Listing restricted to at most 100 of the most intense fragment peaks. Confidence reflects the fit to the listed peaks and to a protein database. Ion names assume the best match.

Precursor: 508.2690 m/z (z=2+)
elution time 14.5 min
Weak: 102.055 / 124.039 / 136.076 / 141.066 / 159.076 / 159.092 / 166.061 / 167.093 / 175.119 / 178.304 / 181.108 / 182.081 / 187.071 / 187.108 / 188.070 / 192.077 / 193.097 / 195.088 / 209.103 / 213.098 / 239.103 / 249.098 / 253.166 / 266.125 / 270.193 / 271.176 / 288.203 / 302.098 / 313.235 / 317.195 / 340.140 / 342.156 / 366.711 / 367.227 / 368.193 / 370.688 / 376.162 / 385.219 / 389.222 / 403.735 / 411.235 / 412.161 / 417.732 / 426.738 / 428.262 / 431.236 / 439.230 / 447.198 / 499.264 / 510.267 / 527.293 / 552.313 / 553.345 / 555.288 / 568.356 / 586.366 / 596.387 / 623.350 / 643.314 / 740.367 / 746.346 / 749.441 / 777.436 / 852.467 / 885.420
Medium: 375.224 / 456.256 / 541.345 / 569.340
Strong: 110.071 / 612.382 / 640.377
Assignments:
182.08 → y1+
239.10 → y2+
376.16 → y3+
447.20 → y4+
746.35 → y7+
270.19 → b2+
385.22 → b3+
456.26 → b4+
569.34 → b5+
640.38 → b6+
777.44 → b7+
389.22 → b7++
417.73 → b8++
885.42 → y8-NH3+
253.17 → b2-NH3+
368.19 → b3-NH3+
439.23 → b4-NH3+
552.31 → b5-NH3+
623.35 → b6-NH3+
428.26 → a4+
541.35 → a5+
612.38 → a6+
749.44 → a7+
499.26 → precursor-H2O++
159.08 → DA-CO internal
167.09 → HG-CO internal
181.11 → AH-CO internal
187.07 → DA internal
195.09 → HG internal
209.10 → AH internal
266.13 → AHG internal
110.07 → Imm-H
136.08 → Imm-Y
Proposed sequence: IRDAIAHGY (99%)
Chemical formula: C45H70N14O13 | Monoisotopic mass: 1014.5247 Da | Precursor error: -1.2 ppm | Matched intensity: 80% | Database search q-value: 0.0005 | Observed mass: 1014.523 Da | Cleavage: one end was not made by the enzyme | Residues whose order the peaks leave open: I1-R2

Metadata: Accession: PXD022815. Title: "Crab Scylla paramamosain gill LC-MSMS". The origin of the sample is Scylla paramamosain. Protein cleavage by trypsin. Run on Orbitrap Fusion Lumos, fragmented with HCD.